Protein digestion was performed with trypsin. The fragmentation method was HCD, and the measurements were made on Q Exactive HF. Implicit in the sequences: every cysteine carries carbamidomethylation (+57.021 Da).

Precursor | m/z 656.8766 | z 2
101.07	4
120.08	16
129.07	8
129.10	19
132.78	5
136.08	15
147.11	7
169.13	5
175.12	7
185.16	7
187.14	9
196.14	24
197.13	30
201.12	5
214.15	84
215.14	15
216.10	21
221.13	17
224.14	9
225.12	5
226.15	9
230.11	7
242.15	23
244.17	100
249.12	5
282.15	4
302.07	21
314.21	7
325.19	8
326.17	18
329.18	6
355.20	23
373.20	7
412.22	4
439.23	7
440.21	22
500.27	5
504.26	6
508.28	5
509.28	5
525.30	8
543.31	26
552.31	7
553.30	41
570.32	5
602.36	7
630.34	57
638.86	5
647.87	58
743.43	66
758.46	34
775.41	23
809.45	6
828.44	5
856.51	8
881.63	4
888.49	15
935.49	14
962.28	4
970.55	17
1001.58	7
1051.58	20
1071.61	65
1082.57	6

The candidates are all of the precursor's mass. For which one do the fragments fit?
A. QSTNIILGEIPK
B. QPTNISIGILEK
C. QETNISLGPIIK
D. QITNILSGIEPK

Option D: QITNILSGIEPK. Ion types: b and y; matched: 4 for A, 1 for B, 1 for C and 11 for D.

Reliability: almost certain, 99%
Peak identities:
147.11,y1
244.17,y2
373.20,y3
543.31,y5
630.34,y6
743.43,y7
856.51,y8
970.55,y9
1071.61,y10
242.15,b2
570.32,b5
129.10,y1-H2O
226.15,y2-H2O
355.20,y3-H2O
525.30,y5-H2O
224.14,b2-H2O
225.12,b2-NH3
325.19,b3-H2O
326.17,b3-NH3
439.23,b4-H2O
440.21,b4-NH3
552.31,b5-H2O
553.30,b5-NH3
809.45,b8-H2O
1051.58,b10-H2O
101.07,a1
214.15,a2
647.87,p-H2O++
187.14,IT-CO internal
197.13,IT-H2O internal
201.12,LS internal
215.14,IT internal
216.10,TN internal
314.21,ILS internal
329.18,ITN internal